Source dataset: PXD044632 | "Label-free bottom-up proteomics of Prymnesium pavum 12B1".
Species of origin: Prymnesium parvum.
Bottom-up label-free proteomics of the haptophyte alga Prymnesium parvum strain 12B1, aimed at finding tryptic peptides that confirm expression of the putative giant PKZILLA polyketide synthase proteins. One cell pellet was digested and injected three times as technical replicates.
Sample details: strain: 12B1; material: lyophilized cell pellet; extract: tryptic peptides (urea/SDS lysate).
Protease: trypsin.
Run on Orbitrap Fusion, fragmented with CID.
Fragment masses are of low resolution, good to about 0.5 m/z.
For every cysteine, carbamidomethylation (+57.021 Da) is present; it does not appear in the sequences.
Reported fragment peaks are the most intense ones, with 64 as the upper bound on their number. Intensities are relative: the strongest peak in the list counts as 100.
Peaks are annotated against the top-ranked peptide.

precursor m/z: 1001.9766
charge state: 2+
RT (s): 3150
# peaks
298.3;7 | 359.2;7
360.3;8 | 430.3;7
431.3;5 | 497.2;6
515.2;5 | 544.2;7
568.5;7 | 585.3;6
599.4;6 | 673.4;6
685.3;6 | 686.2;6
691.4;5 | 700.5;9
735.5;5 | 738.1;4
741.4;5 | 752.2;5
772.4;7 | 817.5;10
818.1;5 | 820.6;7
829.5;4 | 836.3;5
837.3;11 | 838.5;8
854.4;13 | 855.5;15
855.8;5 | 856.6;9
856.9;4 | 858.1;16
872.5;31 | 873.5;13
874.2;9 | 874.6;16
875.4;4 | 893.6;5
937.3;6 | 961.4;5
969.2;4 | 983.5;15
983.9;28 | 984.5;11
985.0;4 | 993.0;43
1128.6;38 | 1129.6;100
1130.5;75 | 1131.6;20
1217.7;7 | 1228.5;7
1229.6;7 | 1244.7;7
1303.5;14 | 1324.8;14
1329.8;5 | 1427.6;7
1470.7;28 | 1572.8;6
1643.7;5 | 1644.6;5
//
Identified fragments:
- y3 +NVK, 360.3
- y6 +LNI, 700.5
- y8 +GD, 872.5
- y10 +EK, 1129.6
- y11 +D, 1244.7
- y13 +PE, 1470.7
- b9, 874.6
- b13, 1303.5
- b16 +LNI, 1643.7
- y8-H2O, 854.4
- y8-NH3, 855.5
- y9-NH3, 983.5
- b6-H2O, 515.2
- b8-H2O, 741.4
- parent-H2O++, 993.0
- y8 13C, 873.5
- b9 13C, 875.4
- y10 13C, 1130.5
- b16 13C, 1644.6
Match: ESGASTPEDEKGDLNINVK, very strong
Mods: none; Formula: C82H135N23O35; Theoretical neutral mass: 2001.9491 Da; Mass error: -5.2 ppm; Bond coverage: 6 of 18; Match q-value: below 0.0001; Protein's organism: Prymnesium parvum; Neutral mass: 2001.939 Da; Stretches of unproven order: E1-T6, P7-E8, E10-K11, G12-D13, L14-I16, N17-K19